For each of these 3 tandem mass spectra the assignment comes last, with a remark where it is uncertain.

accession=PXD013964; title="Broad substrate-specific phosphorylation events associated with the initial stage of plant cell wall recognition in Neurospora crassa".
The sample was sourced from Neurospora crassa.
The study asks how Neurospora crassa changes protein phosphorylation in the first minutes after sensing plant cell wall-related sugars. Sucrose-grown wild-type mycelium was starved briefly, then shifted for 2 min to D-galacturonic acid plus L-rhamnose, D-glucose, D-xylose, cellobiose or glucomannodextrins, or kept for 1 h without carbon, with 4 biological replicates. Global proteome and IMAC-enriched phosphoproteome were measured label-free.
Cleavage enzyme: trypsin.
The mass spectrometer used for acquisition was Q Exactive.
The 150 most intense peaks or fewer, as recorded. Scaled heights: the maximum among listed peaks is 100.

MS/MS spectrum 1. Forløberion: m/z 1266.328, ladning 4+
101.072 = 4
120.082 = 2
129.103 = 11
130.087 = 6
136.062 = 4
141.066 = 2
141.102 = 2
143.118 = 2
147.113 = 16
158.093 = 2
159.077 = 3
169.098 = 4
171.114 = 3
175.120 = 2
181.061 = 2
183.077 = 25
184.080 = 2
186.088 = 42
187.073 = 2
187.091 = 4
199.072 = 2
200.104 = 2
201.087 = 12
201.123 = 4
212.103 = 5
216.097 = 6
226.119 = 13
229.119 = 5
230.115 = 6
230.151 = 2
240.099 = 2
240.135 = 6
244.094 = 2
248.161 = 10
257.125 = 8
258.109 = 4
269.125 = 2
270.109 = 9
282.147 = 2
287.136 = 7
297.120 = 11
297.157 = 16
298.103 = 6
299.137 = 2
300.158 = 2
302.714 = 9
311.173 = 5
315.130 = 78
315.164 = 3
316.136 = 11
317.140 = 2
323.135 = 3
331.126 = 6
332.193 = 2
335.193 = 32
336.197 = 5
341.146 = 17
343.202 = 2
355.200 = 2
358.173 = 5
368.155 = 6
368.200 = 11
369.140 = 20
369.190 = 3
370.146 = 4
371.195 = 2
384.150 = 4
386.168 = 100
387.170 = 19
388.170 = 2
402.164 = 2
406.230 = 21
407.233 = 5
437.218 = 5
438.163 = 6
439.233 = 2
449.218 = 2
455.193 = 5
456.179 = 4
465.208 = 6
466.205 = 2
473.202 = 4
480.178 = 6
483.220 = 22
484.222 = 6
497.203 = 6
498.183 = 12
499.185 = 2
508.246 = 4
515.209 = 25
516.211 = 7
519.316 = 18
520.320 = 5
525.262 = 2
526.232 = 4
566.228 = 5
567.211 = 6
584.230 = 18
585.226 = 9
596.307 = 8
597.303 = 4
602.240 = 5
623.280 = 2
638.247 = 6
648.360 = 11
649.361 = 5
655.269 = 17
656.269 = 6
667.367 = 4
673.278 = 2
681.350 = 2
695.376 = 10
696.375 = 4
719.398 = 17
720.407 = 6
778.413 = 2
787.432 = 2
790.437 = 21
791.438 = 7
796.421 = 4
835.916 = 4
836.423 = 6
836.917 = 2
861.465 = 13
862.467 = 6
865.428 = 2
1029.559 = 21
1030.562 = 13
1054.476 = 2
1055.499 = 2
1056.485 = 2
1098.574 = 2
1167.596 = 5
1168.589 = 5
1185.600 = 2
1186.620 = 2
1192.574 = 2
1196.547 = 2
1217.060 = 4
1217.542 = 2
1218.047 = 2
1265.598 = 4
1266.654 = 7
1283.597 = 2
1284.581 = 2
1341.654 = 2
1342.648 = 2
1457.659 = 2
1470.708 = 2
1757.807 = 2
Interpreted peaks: none made
Call: unknown

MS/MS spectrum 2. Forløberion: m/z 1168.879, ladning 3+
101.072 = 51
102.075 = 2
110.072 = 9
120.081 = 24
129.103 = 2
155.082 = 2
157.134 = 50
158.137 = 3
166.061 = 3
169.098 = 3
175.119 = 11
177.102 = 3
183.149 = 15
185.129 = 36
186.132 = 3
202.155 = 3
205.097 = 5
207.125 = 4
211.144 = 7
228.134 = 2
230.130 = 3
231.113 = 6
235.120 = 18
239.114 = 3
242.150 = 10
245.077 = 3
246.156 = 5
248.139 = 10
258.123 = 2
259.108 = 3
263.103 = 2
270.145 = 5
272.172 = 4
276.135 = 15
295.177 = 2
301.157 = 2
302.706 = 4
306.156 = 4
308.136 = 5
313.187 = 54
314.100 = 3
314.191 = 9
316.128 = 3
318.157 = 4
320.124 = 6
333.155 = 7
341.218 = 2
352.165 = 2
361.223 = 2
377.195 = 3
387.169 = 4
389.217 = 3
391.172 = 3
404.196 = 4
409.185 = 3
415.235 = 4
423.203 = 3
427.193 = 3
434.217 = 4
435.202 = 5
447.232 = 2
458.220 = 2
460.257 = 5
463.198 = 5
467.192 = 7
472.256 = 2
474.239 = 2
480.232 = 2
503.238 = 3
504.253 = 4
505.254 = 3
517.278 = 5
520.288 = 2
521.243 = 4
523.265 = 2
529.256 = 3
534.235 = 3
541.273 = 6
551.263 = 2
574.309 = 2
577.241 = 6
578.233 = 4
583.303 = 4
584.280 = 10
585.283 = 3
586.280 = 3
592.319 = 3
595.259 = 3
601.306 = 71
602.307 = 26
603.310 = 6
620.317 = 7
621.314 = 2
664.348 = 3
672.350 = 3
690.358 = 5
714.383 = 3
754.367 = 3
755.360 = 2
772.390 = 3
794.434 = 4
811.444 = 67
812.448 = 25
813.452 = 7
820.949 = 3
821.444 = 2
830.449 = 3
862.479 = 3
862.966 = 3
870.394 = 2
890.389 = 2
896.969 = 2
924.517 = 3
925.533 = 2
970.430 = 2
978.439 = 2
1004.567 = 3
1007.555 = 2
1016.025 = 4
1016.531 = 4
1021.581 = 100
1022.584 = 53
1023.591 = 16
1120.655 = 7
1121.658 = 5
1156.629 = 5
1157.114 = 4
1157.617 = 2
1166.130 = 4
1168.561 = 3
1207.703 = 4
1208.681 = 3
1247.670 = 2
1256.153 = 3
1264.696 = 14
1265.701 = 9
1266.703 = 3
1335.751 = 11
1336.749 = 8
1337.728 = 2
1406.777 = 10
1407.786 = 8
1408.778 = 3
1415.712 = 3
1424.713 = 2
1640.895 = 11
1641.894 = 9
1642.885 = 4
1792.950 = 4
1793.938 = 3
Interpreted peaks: none made
Call: unknown

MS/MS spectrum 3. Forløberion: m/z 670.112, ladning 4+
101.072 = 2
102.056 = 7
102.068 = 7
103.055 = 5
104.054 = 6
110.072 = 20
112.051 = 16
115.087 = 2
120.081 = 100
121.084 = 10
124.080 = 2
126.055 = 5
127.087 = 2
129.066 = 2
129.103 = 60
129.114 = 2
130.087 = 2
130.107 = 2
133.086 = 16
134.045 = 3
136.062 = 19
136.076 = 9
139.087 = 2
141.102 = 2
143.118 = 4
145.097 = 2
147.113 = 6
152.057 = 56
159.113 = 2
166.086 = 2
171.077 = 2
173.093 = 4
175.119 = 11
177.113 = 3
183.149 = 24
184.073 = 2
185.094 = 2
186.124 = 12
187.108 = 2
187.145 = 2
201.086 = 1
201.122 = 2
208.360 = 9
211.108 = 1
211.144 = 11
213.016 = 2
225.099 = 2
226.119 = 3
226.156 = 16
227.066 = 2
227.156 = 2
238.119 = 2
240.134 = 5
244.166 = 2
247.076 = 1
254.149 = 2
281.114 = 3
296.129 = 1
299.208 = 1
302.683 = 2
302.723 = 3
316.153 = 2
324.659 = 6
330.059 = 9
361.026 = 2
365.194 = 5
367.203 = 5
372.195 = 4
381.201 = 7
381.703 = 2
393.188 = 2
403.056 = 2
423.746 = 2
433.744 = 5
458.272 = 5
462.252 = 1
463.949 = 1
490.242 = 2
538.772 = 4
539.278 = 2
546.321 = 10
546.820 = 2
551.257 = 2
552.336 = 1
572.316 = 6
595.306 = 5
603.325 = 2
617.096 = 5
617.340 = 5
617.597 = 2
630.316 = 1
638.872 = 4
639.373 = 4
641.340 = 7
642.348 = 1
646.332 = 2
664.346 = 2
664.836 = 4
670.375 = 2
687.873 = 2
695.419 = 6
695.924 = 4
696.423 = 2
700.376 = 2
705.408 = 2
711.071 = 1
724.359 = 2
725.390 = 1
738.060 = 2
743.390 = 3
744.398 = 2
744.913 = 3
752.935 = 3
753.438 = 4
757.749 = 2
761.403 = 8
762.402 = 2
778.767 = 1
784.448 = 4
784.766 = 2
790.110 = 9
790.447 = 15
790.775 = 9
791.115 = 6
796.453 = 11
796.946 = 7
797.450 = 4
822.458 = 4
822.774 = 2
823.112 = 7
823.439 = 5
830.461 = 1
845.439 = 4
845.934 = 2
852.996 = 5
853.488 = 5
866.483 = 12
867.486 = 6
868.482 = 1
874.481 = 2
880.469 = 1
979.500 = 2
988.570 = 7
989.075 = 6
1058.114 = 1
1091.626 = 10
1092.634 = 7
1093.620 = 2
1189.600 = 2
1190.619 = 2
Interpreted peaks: none made
Call: no reliable match